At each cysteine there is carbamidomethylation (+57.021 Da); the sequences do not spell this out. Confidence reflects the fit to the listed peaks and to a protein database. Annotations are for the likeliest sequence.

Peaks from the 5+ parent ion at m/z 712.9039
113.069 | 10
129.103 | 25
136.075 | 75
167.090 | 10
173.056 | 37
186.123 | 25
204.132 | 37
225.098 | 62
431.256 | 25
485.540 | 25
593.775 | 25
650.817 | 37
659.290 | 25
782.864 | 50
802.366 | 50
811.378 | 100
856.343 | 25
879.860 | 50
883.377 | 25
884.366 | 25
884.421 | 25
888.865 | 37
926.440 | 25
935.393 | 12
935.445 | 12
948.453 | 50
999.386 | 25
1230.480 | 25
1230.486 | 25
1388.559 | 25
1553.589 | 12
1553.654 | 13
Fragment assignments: 204.132 is y2 +GK, 431.256 is y5 +GAV, 948.453 is y12, 593.775 is y14++ +TH, 650.817 is y15++ +N, 782.864 is y17++ +TY, 811.378 is y18++ +G, 225.098 is b2 +SH, 1388.559 is b15, 888.865 is b19++, 129.103 is y1-H2O, 186.123 is y2-H2O, 802.366 is y18-H2O++, 659.290 is b6-H2O, 879.860 is b19-H2O++, 173.056 is int(GD), 136.075 is immonium Y
Assignment: SHTTSYGTHTGSGGGTGDDYGTYNTHGGGGGMTGAVGK
How sure: 0.90
PTMs: none | Precursor error: -2.8 ppm | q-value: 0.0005 | Protein match: Dehydrin (DHN, A0A249JPZ9) | Neutral mass: 3559.483 Da

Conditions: The analysed material came from Cicer arietinum. Proteins were digested with trypsin. Acquired on TripleTOF 6600.